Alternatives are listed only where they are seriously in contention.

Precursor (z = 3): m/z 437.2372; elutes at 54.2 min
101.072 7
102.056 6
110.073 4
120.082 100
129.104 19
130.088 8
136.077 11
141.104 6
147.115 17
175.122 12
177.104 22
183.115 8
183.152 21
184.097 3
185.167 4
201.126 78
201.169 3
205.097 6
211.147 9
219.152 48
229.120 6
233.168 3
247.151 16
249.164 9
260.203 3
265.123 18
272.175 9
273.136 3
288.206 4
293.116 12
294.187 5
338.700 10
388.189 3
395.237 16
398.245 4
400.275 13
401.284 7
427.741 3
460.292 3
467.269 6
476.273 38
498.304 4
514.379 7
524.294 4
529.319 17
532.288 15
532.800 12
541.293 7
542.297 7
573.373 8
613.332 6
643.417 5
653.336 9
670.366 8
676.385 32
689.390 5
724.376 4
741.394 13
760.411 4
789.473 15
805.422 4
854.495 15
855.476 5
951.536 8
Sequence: DLEYLFEKPR [0.99]
Elemental formula: C61H92N14O18
Monoisotopic mass: 1308.6714 Da
Error: +14.0 ppm
Neutral mass: 1308.690 Da
Peptide ends: one end was not made by the enzyme
Order taken from the database: D1-L2, E3-Y4
Peak annotations: 175.122: y1 | 272.175: y2 | 400.275: y3 | 529.319: y4 | 676.385: y5 | 338.700: y5^2+ | 789.473: y6 | 395.237: y6^2+ | 541.293: y8^2+ | 229.120: b2 | 532.288: y8-H2O^2+ | 201.126: a2 | 265.123: internal EY-CO | 293.116: internal EY | 102.056: imm(E) | 120.082: imm(F) | 136.077: imm(Y)

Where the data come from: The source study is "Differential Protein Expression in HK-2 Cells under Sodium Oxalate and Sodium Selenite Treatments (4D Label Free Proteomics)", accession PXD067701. The sample is from Homo sapiens. Sample details: strain: HK-2; material: cells; treatment: sodium oxalate. Digest: trypsin. Spectra from Q Exactive, fragmentation method HCD.